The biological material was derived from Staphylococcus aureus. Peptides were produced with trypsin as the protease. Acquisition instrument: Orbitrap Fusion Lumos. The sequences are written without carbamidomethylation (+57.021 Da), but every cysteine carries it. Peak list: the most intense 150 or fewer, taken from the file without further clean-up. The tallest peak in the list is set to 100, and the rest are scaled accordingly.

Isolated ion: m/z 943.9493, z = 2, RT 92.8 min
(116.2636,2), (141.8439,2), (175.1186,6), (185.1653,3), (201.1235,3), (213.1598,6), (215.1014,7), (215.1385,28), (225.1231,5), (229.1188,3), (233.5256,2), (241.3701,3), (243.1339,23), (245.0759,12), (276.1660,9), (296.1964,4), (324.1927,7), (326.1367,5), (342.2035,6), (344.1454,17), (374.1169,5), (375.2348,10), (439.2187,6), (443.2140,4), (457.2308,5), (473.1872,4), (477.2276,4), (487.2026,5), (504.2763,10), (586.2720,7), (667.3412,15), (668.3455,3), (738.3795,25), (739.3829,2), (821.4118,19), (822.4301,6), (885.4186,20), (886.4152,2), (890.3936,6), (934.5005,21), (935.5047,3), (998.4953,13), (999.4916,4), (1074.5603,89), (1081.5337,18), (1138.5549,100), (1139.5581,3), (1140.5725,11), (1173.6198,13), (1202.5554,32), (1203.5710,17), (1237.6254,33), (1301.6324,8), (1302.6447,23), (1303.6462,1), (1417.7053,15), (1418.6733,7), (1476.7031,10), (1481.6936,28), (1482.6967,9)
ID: ELVDEVGM[+15.9949]LM[+15.9949]AYEVTR
Match probability: 99%
Also possible: none
PTMs: oxidation on M8 and oxidation on M10; Error: +2.1 ppm; Bond coverage: 13 of 15; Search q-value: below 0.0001; Source protein: Uracil phosphoribosyltransferase (upp, P67395)
Fragment matches: y1 175.1186 | a2 215.1385 | b2-H2O 225.1231 | b2 243.1339 | y2 276.1660 | b3-H2O 324.1927 | internal VDE-H2O 326.1367 | b3 342.2035 | internal VDE 344.1454 | y3 375.2348 | b4-H2O 439.2187 | internal VDEV 443.2140 | b4 457.2308 | y4 504.2763 | b5 586.2720 | y5 667.3412 | y5 M+1 668.3455 | y6 738.3795 | y6 M+1 739.3829 | y7-CH4SO 821.4118 | y7 885.4186 | y7 M+1 886.4152 | y8-CH4SO 934.5005 | y8-CH4SO M+1 935.5047 | y8 998.4953 | y8 M+1 999.4916 | y9-CH4SO 1081.5337 | y10-CH4SO 1138.5549 | y10-CH4SO M+1 1139.5581 | y10 1202.5554 | y11-CH4SO 1237.6254 | y11 1301.6324 | y13-CH4SO 1481.6936 | y13-CH4SO M+1 1482.6967